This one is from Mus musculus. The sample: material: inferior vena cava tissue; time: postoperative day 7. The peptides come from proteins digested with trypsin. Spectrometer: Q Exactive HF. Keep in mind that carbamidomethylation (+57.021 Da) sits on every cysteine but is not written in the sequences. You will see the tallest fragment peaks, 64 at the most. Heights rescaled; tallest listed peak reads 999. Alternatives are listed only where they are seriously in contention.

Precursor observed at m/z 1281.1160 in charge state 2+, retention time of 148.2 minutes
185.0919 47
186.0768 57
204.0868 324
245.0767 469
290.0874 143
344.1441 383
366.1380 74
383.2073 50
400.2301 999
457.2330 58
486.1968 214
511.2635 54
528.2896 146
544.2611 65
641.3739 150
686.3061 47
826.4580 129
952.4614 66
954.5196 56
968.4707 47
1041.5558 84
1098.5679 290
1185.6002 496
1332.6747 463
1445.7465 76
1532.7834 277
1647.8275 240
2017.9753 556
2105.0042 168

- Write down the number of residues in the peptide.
  Peptide length = 24 residues.

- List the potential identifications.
  DEVLSPSWDSLFSGSQGQLQPGAR
Confidence: firm

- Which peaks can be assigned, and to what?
  internal-SP (185.0919) | b2 (245.0767) | b3 (344.1441) | y4-17 (383.2073) | y4 (400.2301) | b4 (457.2330) | internal-PSWD (486.1968) | y5-17 (511.2635) | y5 (528.2896) | b5 (544.2611) | y6 (641.3739) | y8 (826.4580) | y18-17^2 (952.4614) | y9 (954.5196) | y10 (1041.5558) | y11 (1098.5679) | y12 (1185.6002) | y13 (1332.6747) | y14 (1445.7465) | y15 (1532.7834) | y16 (1647.8275) | y19 (2017.9753) | y20 (2105.0042)

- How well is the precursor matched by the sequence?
  By calculation the m/z is 1281.1170, which means an error of -0.8 ppm.

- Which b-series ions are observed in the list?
  b2, b3, b4 and b5.